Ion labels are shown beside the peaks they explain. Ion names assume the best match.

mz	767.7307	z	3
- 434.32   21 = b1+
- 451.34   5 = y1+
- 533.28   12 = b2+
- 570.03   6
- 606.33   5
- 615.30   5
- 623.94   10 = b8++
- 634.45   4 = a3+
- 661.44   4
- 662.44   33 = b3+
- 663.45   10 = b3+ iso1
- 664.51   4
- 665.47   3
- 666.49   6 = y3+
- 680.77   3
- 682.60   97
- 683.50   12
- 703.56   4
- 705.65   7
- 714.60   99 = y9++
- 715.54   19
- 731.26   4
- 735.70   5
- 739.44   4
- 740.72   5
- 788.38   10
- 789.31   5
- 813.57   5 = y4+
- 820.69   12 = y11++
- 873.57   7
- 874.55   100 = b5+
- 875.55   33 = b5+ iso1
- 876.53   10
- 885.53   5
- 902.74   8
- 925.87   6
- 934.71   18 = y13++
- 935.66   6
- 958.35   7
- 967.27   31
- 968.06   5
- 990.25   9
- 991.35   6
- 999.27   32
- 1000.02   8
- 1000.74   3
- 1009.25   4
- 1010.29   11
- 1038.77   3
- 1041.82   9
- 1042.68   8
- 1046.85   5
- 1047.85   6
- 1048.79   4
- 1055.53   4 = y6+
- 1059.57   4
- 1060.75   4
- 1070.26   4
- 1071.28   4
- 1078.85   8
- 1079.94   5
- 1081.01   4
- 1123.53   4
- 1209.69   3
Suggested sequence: (itraq8)-EVEPDTRDLEM(ox)SQK(itraq8) (almost certain)
PTMs: an iTRAQ 8-plex tag on the N-terminus, oxidation on M11 and an iTRAQ 8-plex tag on K14; Calculated mass: 2300.1780 Da; Error: -3.3 ppm; Intensity explained: 46%

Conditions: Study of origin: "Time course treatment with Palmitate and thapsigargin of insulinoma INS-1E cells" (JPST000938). Taxon: Rattus rattus. Sample conditions: material: INS-1E insulinoma cells; strain: INS-1E. The protease here was trypsin. Setup: LTQ Orbitrap Velos, CID. Fragment m/z values are accurate only to about 0.5.